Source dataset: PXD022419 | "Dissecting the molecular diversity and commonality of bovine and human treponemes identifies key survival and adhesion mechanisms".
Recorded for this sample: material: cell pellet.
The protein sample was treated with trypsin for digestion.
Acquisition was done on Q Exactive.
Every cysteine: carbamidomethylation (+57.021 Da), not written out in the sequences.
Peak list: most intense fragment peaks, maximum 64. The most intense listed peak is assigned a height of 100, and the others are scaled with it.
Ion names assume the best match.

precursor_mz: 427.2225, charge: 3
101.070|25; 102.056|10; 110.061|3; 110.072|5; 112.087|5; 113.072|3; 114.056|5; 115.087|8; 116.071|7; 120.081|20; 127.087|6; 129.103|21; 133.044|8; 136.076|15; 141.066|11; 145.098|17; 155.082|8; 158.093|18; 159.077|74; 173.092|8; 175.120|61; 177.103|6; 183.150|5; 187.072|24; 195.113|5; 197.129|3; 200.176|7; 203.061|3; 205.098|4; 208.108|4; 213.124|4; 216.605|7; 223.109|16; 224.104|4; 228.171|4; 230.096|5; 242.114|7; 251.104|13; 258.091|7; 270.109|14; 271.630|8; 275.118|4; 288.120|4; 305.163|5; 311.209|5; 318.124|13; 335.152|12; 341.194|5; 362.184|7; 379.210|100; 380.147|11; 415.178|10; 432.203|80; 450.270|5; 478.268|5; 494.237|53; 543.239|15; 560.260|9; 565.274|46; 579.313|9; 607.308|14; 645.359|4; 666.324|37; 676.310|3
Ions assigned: {"432.20": "y3", "175.12": "y1", "101.07": "Q immonium", "158.09": "y1-NH3", "136.08": "Y immonium", "543.24": "y4-NH3", "607.31": "b5", "318.12": "y2-NH3", "335.15": "y2", "380.15": "SYE internal", "415.18": "y3-NH3", "102.06": "E immonium", "579.31": "a5", "560.26": "y4", "133.04": "C(cam) immonium", "216.61": "y3²⁺", "200.18": "a2", "112.09": "R-NH3 immonium", "450.27": "a4", "478.27": "b4", "228.17": "b2"}
Putative peptide: KVSYEIQPCR 99%
PTMs: only the fixed ones
Calculated monoisotopic mass: 1278.6391 Da
Mass error: +5.2 ppm
Intensity explained: 36%
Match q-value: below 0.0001
Protein match: DNA-directed RNA polymerase subunit alpha (rpoA, A0AA87THD9)
Observed mass: 1278.646 Da
Likely also present: DATADGFR [z=2] - b2 187.07, b3 288.12, y3 379.21, y4 494.24, y5 565.27, y6 666.32